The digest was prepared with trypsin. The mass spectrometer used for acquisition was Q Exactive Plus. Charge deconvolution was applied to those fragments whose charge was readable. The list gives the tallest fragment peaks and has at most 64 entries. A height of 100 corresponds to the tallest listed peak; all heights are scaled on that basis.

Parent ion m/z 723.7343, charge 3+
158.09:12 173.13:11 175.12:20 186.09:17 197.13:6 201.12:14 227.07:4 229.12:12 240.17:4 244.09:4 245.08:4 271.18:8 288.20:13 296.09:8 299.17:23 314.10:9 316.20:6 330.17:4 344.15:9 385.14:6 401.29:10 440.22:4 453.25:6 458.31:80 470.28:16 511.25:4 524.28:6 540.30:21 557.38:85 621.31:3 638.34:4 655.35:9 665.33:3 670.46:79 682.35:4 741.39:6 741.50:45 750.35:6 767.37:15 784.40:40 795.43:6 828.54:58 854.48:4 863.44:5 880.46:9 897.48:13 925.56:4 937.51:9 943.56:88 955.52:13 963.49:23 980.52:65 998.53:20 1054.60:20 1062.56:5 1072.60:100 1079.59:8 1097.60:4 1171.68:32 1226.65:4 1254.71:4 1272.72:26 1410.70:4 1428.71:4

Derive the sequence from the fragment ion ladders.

A neutral mass of 2168.181 Da follows from the precursor at m/z 723.7343 with charge 3+.

With water plus a proton (19.018) as the starting point, the y ladder from the C-terminus reads:
y1 175.12: +156.10 = R
y2 288.20: +113.08 = L/I
y3 401.29: +113.09 = L/I
y4 458.31: +57.02 = G
y5 557.38: +99.07 = V
y6 670.46: +113.08 = L/I
y7 741.50: +71.04 = A
y8 828.54: +87.04 = S
y9 943.56: +115.02 = D
y10 1072.60: +129.04 = E
y11 1171.68: +99.08 = V
y12 1272.72: +101.04 = T
Taking the last y ion from MH+ leaves 896.47 = a gap (residues unknown)

The b series is read from the N-terminus and starts from a proton (1.007):
b2 186.09: +185.08 = a gap (could be A + N, or G + Q, in either order)
b3 299.17: +113.08 = L/I
b4 470.28: +171.11 = K(+43.01)
b6 655.35: +185.07 = a gap (could be A + N, or G + Q, in either order)
b7 784.40: +129.05 = E
b8 897.48: +113.08 = L/I
b9 998.53: +101.05 = T
b10 1097.60: +99.07 = V
b11 1226.65: +129.05 = E
b13 1428.71: +202.06 = a gap (could be A + M, or D + S, in either order)

Together the steps give [185.08 Da]LK[+43.0058][185.07 Da]ELTVEDSALVGLLR, with each open stretch written as its mass. L stands for leucine or isoleucine, which have the same mass.

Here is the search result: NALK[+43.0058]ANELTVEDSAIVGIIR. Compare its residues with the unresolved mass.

Gap 185.08 -> NA (185.080)
Gap 185.07 -> AN (185.080)
Calculated mass 2168.180 Da; observed 2168.181 Da.

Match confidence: 0.90
Peak identities: 158.09 -> a2, 173.13 -> int. TV-CO, 175.12 -> y1, 186.09 -> b2, 201.12 -> int. TV, 227.07 -> int. ED-H2O, 229.12 -> int. VE, 244.09 -> int. NE, 245.08 -> int. ED, 271.18 -> a3, 288.20 -> y2, 299.17 -> b3, 330.17 -> int. TVE, 344.15 -> int. VED, 401.29 -> y3, 453.25 -> b4-NH3, 458.31 -> y4, 470.28 -> b4, 524.28 -> b5-NH3, 540.30 -> b10-H2O²⁺, 557.38 -> y5, 655.35 -> b6, 670.46 -> y6, 741.50 -> y7, 767.37 -> b7-NH3, 784.40 -> b7, 828.54 -> y8, 880.46 -> b8-NH3, 897.48 -> b8, 943.56 -> y9, 980.52 -> b9-H2O, 998.53 -> b9, 1054.60 -> y10-H2O, 1072.60 -> y10, 1079.59 -> b10-H2O, 1097.60 -> b10, 1171.68 -> y11, 1226.65 -> b11, 1254.71 -> y12-H2O, 1272.72 -> y12, 1410.70 -> b13-H2O, 1428.71 -> b13